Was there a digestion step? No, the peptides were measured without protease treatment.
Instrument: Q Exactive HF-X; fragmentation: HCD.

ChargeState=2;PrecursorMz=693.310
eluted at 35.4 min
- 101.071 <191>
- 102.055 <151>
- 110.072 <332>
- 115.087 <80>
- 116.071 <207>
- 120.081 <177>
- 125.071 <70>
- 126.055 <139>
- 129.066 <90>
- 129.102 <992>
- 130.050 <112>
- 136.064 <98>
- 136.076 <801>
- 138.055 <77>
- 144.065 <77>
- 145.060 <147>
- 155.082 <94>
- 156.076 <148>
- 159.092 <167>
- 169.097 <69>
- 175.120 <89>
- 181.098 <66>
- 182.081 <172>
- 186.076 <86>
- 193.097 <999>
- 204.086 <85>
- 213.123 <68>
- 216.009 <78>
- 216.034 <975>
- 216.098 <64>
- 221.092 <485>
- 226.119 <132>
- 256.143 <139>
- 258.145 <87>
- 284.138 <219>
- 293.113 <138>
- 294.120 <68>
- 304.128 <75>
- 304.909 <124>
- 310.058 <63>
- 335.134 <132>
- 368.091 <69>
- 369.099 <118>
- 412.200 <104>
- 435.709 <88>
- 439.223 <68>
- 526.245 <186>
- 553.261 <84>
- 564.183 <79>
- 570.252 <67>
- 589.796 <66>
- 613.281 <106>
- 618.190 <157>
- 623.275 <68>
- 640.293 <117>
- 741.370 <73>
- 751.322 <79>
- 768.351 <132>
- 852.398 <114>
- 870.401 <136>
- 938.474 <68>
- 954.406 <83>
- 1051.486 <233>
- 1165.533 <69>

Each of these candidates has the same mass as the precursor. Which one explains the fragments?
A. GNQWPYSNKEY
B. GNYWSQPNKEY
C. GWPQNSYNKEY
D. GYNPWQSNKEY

Answer: D (GYNPWQSNKEY). b and y ions with a match: 4 for A, 6 for B, 3 for C and 9 for D.

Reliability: near certain
What each peak is:
| m/z | ion |
|---|---|
| 101.07 | immonium Q |
| 102.06 | immonium E |
| 136.08 | immonium Y |
| 159.09 | immonium W |
| 182.08 | y1 |
| 193.10 | a2 |
| 221.09 | b2 |
| 293.11 | y2-H2O |
| 335.13 | b3 |
| 412.20 | int. PWQ |
| 526.25 | y8++ |
| 553.26 | y4 |
| 640.29 | y5 |
| 741.37 | int. PWQSNK |
| 751.32 | y6-NH3 |
| 768.35 | y6 |
| 1051.49 | y8 |
| 1165.53 | y9 |